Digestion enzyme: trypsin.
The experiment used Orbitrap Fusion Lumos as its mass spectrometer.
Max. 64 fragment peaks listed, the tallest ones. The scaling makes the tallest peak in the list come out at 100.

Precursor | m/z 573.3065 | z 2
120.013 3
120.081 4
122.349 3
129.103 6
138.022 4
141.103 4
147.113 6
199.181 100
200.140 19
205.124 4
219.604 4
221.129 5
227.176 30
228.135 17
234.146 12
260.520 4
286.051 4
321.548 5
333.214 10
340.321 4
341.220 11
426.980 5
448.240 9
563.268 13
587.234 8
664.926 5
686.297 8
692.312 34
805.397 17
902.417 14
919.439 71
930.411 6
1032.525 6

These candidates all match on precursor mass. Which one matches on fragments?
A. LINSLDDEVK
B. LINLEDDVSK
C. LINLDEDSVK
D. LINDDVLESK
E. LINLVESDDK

Candidate B.

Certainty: near certain
Peak identities:
y1: 147.113
y2: 234.146
y3: 333.214
y4: 448.240
y5: 563.268
y6: 692.312
y7: 805.397
y8: 919.439
y9: 1032.525
b2: 227.176
b3: 341.220
y1-H2O: 129.103
y8-NH3: 902.417
a2: 199.181
int IN-CO: 200.140
int IN: 228.135